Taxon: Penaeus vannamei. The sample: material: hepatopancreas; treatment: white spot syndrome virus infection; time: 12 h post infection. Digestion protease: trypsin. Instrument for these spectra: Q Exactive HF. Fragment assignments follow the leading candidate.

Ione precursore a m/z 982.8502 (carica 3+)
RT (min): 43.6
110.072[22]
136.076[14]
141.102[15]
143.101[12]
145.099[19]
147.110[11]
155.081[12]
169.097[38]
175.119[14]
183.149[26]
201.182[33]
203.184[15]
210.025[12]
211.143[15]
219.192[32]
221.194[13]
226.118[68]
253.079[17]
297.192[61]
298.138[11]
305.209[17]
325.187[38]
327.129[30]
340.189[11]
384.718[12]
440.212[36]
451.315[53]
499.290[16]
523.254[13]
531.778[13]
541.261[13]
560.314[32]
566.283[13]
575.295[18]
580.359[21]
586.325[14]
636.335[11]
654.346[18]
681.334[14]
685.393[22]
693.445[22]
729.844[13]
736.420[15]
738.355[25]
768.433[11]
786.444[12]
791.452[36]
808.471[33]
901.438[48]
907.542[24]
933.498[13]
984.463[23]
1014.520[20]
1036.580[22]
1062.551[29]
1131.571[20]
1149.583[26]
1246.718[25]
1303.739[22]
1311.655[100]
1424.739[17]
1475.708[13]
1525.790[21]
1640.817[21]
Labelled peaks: 451.315 is y1 | 580.359 is y2 | 693.445 is y3 | 808.471 is y4 | 907.542 is y5 | 1036.580 is y6 | 1246.718 is y8 | 1303.739 is y9 | 736.420 is y11++ | 1131.571 is y18++ | 499.290 is b2 | 586.325 is b3 | 685.393 is b4 | 786.444 is b5 | 933.498 is b6 | 1062.551 is b7 | 531.778 is b7++ | 1149.583 is b8 | 575.295 is b8++ | 681.334 is b10++ | 1475.708 is b11 | 738.355 is b11++ | 791.452 is y4-NH3 | 768.433 is b5-H2O | 384.718 is b5-H2O++ | 566.283 is b8-H2O++ | 729.844 is b11-NH3++ | 226.118 is int PAG | 327.129 is int PDN | 340.189 is int PIE | 110.072 is imm. H
Ranked matches:
  (itraq8)-GHSVTFESPDNPAGPIEVDLEK(itraq8) [very strong]
Modifications: an iTRAQ 8-plex tag on the N-terminus and an iTRAQ 8-plex tag on K22 | Error: +1.9 ppm | Matched intensity: 46% | Backbone bonds with an ion: 17 of 21 | Species: Penaeus vannamei | Neutral mass: 2945.529 Da | Stretches of unproven order: G1-H2, P9-D10, P12-A13, P15-I16